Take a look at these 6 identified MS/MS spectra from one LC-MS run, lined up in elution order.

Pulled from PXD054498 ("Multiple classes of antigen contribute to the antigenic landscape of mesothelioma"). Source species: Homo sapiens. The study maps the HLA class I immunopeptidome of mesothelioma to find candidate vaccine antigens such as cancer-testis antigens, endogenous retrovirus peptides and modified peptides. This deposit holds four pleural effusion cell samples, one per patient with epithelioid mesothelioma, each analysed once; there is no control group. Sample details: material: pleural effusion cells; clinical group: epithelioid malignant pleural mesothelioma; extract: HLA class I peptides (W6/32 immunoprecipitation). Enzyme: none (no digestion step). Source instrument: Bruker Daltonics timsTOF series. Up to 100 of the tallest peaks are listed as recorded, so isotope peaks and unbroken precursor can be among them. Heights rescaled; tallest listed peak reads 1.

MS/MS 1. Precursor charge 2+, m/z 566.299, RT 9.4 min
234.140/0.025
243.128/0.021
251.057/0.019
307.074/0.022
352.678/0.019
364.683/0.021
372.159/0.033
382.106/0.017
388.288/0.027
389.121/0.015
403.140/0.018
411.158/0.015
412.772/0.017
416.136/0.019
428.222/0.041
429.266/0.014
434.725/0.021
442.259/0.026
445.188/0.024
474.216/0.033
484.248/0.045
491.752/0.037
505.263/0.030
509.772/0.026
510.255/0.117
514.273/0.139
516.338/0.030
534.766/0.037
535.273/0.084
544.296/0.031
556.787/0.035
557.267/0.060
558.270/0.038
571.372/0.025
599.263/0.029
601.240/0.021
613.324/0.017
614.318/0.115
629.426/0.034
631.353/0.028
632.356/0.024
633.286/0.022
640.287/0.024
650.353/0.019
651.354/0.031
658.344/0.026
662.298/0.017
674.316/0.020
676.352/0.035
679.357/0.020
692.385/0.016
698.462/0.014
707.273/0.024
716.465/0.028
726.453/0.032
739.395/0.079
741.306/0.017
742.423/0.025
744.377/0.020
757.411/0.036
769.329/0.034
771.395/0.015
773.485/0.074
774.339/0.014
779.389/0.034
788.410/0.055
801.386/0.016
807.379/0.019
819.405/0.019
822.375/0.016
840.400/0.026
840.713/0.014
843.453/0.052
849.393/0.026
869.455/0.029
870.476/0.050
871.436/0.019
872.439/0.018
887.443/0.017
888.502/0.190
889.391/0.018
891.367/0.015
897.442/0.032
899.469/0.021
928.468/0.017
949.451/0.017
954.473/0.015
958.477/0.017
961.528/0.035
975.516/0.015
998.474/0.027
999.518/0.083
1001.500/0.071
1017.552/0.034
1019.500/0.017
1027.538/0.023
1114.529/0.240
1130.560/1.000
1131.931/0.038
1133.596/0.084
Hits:
1. NEDGSLQKKL - 0.90
Intensity explained: 14%; Order taken from the database: K8-L10
Ions assigned: 888.50 [y8+], 999.52 [y9-H2O+], 773.49 [y7+], 870.48 [y8-H2O+], 491.75 [b9-H2O++], 629.43 [y5+], 1017.55 [y9+], 516.34 [y4+], 716.47 [y6+], 388.29 [y3+], 416.14 [b4+], 698.46 [y6-H2O+]

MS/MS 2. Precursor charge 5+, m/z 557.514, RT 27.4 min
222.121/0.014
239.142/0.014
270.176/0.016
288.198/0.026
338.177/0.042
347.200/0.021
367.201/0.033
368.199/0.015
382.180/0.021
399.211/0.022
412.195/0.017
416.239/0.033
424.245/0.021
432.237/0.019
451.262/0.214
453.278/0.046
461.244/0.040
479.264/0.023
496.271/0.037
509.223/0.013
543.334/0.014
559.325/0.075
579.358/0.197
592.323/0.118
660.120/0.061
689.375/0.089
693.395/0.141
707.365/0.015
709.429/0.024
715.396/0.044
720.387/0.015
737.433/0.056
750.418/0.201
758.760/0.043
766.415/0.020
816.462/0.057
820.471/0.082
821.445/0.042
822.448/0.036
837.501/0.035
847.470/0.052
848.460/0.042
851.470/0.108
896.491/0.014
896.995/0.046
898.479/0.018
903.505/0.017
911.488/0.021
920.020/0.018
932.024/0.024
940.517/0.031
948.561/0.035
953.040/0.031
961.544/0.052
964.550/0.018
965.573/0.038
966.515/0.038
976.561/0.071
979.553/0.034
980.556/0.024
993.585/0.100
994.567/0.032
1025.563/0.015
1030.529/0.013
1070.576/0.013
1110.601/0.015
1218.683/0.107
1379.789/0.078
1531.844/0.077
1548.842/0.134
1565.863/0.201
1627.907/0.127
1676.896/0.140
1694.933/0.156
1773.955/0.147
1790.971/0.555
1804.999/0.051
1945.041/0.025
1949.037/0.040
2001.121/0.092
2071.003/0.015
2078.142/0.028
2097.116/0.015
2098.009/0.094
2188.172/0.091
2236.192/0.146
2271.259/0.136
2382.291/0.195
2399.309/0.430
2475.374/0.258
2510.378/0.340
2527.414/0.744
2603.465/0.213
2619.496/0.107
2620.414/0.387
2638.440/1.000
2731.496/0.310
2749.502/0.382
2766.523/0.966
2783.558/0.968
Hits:
1. KQKQNRPIPQWIRMKTGNKIRY - 0.99
Intensity explained: 59%; Order taken from the database: K1-Q2, N5-R6, P7-I8, I12-R13, R21-Y22
Ions assigned: 2638.44 [y21-NH3+], 2783.56 [precursor+], 2527.41 [y20+], 1790.97 [y14+], 2399.31 [y19+], 2510.38 [y20-NH3+], 451.26 [y3+], 750.42 [y6+], 1565.86 [y12+], 579.36 [y4+], 2382.29 [y19-NH3+], 1773.96 [y14-NH3+], 693.40 [y5+], 1676.90 [y13-NH3+], 2271.26 [y18+], 1548.84 [y12-NH3+], 851.47 [y7+], 1218.68 [b10+], 993.59 [b8+], 2001.12 [y16+], 2188.17 [b18-NH3+], 1379.79 [y11+], 976.56 [b8-NH3+], 847.47 [y13++], 961.54 [y8-H2O+], 1805.00 [b14+], 338.18 [y2+], 837.50 [b13++], 979.55 [y8+], 416.24 [internal RMK], 367.20 [y6-NH3++], 980.56 [y8+ isotope], 399.21 [internal QNR], 347.20 [y5++], 766.42 [b6-NH3+], 432.24 [b7-NH3++], 412.20 [internal PQW], 368.20 [internal NRP], 1110.60 [y9+], 1070.58 [y17-NH3++]

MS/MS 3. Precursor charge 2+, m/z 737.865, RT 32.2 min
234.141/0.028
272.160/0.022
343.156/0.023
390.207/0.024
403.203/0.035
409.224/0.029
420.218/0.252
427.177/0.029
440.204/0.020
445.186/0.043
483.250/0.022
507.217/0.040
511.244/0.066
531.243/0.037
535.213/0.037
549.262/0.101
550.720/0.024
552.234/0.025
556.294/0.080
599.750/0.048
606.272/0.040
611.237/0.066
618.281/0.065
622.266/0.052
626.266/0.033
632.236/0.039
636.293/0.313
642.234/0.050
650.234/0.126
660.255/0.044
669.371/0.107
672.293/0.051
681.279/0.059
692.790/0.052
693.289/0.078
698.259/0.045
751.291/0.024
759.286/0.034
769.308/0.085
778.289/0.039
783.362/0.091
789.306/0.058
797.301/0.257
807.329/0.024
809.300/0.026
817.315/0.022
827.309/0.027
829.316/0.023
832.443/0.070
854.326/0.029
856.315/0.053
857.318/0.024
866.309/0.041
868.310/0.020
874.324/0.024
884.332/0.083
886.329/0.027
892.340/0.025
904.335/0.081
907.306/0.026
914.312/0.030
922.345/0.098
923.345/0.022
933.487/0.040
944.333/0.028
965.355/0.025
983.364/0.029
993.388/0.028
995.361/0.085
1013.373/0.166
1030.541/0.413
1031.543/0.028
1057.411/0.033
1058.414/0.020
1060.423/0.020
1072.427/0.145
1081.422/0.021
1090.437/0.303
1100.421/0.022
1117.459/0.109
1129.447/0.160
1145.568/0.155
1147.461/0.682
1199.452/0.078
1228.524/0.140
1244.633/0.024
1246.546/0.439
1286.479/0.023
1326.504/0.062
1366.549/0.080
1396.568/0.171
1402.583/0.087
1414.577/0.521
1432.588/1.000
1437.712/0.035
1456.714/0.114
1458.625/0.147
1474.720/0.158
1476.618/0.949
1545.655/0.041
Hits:
1. ETVDPTYIFHPR - 0.90
Intensity explained: 12%; Order taken from the database: E1-T2, H10-R12
Ions assigned: 1030.54 [y8+], 1474.72 [precursor+], 1145.57 [y9+], 669.37 [y5+], 556.29 [y4+], 832.44 [y6+], 445.19 [b4+], 933.49 [y7+], 409.22 [y3+], 427.18 [b4-H2O+], 1031.54 [y8+ isotope], 1244.63 [y10+]

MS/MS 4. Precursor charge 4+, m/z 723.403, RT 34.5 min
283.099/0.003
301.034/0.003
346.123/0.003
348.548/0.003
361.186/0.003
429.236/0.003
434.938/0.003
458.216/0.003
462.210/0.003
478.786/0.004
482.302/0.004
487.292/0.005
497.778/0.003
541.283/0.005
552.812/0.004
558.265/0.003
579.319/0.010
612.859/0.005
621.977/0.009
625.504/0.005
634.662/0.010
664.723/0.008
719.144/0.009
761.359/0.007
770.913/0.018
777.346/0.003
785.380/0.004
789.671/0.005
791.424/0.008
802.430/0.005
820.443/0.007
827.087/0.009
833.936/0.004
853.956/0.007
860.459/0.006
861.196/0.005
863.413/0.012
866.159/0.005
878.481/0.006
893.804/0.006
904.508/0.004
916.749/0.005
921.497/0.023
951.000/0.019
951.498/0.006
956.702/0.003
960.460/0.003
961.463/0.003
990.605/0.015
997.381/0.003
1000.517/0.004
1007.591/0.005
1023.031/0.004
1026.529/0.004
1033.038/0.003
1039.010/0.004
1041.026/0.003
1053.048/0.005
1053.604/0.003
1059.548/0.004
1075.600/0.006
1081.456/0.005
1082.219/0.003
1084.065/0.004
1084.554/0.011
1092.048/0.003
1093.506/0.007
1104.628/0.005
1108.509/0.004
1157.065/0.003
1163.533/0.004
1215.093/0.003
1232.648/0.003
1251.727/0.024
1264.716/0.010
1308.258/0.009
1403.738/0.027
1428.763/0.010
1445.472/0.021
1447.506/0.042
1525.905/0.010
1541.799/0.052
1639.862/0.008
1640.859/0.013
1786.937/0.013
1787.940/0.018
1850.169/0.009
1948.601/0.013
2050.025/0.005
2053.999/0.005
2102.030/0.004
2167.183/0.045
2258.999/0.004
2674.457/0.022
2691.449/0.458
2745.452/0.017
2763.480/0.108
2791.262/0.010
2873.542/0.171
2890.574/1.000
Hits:
1. KAPIRPDIVNFVHTNLRKNNRQPY - 0.90
Intensity explained: 68%; Order taken from the database: P3-I8, T14-Y24
Ions assigned: 2890.57 [precursor+], 2691.45 [y22+], 1403.74 [y11+], 1251.73 [b11+], 921.50 [y23+++], 2674.46 [y22-NH3+], 951.00 [y15++], 770.91 [y12++], 1787.94 [y14+ isotope], 2745.45 [y23-NH3+], 990.61 [b9+], 1786.94 [y14+], 1640.86 [y13+ isotope], 579.32 [internal PIRPD], 719.14 [precursor-NH3++++], 1639.86 [y13+], 820.44 [y13++], 951.50 [y15++ isotope], 1104.63 [b10+], 487.29 [b9-NH3++], 1000.52 [y16++], 361.19 [internal VNF], 1232.65 [y20-NH3++]

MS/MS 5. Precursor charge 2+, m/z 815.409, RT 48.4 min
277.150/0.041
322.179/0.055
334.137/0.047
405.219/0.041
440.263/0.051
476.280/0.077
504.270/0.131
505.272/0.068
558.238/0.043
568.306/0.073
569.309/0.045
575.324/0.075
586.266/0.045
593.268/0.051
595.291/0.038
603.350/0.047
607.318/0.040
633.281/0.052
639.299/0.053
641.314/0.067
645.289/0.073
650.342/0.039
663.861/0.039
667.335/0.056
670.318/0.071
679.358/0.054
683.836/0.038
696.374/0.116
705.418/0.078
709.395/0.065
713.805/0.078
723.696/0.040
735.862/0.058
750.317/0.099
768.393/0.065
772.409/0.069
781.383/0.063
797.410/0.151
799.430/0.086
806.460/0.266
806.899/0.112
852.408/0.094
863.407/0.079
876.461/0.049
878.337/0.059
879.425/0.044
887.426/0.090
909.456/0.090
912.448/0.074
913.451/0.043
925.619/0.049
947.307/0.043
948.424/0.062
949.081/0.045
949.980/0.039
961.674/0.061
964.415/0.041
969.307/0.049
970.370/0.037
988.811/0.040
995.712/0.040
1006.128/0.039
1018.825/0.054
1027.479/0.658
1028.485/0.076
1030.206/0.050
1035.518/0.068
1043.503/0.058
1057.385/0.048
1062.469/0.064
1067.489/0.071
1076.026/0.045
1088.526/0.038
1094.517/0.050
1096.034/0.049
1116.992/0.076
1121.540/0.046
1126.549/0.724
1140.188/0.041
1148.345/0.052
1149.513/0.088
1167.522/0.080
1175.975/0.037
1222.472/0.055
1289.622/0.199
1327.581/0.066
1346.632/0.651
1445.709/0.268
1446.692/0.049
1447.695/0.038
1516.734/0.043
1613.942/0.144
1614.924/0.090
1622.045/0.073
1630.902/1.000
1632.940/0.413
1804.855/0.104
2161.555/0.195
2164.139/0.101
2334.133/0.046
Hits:
1. IAVGYVDDTQFVRF - 0.99
Intensity explained: 39%; Order taken from the database: F11-V12, R13-F14
Ions assigned: 1126.55 [y9+], 1027.48 [y8+], 1346.63 [y11+], 1445.71 [y12+], 1289.62 [y10+], 797.41 [y6+], 504.27 [b5+], 696.37 [y5+], 806.90 [precursor-NH3++], 476.28 [a5+], 1028.49 [y8+ isotope], 912.45 [y7+], 645.29 [y10++], 568.31 [y4+], 505.27 [b5+ isotope], 1062.47 [b10+], 322.18 [y2+], 679.36 [y5-NH3+], 1446.69 [b13-H2O+], 603.35 [b6+], 569.31 [y4+ isotope], 1516.73 [y13+], 913.45 [y7+ isotope], 1447.70 [b13-H2O+ isotope]

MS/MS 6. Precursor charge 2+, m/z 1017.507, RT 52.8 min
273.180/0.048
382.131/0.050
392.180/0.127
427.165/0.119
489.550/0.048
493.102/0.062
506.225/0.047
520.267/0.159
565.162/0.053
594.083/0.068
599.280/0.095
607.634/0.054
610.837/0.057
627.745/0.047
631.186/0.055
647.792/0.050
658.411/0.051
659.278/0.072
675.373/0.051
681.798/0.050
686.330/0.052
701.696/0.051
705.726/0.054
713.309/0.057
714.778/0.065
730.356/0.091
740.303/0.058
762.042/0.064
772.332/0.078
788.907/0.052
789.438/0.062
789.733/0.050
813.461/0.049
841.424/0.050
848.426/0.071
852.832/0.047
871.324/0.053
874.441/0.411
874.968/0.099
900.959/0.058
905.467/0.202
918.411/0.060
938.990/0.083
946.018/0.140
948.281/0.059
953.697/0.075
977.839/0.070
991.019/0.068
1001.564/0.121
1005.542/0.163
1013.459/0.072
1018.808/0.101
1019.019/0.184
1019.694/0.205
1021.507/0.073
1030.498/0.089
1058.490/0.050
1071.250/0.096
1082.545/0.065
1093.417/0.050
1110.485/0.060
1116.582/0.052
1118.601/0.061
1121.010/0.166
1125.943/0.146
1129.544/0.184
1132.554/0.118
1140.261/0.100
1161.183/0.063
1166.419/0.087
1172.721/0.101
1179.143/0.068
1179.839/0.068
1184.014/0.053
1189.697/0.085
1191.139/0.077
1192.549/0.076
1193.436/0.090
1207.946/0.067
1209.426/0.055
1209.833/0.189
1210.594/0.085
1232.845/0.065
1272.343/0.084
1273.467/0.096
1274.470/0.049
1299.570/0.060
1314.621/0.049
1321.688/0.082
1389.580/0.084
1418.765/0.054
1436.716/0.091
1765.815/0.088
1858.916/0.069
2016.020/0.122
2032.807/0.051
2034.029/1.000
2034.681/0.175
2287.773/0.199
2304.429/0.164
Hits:
1. ASQPDVDGFLVGGASLKPEF - 0.90
Intensity explained: 18%; Order taken from the database: A1-Q3, P4-V6, G8-L10, G13-A14, S15-L16, P18-F20
Ions assigned: 874.44 [y17++], 905.47 [y9+], 1129.54 [b11+], 520.27 [y4+], 392.18 [y3+], 1436.72 [y14+], 1030.50 [b10+], 1321.69 [y13+], 1013.46 [b10-NH3+], 848.43 [y8+], 1858.92 [y18-NH3+], 713.31 [b7+], 1418.77 [y14-H2O+], 1314.62 [b14+]